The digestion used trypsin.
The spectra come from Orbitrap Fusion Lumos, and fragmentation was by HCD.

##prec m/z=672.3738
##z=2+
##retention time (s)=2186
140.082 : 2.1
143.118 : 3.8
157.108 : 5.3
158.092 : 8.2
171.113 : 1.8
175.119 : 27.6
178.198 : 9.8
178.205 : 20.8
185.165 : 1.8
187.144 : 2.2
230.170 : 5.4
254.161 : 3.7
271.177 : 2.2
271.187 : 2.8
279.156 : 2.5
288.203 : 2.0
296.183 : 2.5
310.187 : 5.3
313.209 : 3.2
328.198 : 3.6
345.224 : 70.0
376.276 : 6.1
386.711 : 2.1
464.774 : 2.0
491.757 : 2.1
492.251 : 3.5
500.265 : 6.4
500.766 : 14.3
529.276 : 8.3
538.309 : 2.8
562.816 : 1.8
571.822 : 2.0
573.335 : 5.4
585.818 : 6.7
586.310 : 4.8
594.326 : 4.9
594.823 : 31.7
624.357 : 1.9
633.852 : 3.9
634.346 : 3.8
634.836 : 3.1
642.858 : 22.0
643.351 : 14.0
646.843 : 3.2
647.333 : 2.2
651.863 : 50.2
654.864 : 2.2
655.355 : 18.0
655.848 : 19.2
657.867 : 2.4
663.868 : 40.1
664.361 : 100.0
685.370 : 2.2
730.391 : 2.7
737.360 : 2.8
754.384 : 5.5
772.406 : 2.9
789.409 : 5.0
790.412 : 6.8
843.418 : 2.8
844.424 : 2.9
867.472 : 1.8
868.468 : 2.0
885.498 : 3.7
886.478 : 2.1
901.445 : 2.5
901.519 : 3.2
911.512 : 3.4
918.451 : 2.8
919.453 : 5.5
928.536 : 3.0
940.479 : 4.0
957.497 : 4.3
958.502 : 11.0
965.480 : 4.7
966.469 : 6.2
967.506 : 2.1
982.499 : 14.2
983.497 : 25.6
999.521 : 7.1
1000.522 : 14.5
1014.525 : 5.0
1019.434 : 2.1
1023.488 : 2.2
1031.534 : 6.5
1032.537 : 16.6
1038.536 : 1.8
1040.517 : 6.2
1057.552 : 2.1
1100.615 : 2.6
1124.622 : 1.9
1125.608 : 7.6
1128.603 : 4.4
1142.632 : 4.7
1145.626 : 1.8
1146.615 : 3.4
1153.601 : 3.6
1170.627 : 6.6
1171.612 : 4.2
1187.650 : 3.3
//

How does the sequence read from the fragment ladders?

The precursor, m/z 672.3738 with charge state 2+, has neutral mass 1342.733 Da.

Starting from water plus a proton (19.018), the y series reads from the C-terminus:
y1 175.119: +156.101 = R
y2 288.203: +113.084 = L/I
y3 345.224: +57.021 = G
y5 573.335: +228.111 = maybe D + L/I, or E + V, or M + P; order not shown
y7 789.409: +216.074 = maybe D + T, or E + S; order not shown
y8 918.451: +129.042 = E
y9 1031.534: +113.083 = L/I
Gap between the last y ion and the whole peptide (MH+): 312.21 = possibly R + R

In the b series, reading runs from the N-terminus and begins at a proton (1.007):
b2 313.209: +312.202 = possibly R + R
b? 999.521: +686.312 = a gap, not read here
From the final b ion to the whole peptide (MH+ minus water): 326.21 = a gap, not read here

From these steps alone: [312.202 Da]LE[216.074 Da][228.111 Da]GLR. Mass does not tell L from I, so L stands for either.

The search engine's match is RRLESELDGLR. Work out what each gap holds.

The gap of 312.202 is RR, calculated 312.202.
The gap of 216.074 is SE, calculated 216.075.
The gap of 228.111 is LD, calculated 228.111.
Its calculated mass is 1342.732 Da, and the precursor gives 1342.733.

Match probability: 99%
Labelled peaks:
157.108  y1-H2O
158.092  y1-NH3
175.119  y1
271.177  y2-NH3
288.203  y2
296.183  b2-NH3
313.209  b2
328.198  y3-NH3
345.224  y3
500.265  b8^2
538.309  b4-NH3
573.335  y5
594.326  y10^2
624.357  b5-H2O
754.384  b6-NH3
789.409  y7
867.472  b7-NH3
918.451  y8
982.499  b8-NH3
999.521  b8
1031.534  y9
1038.536  b9-H2O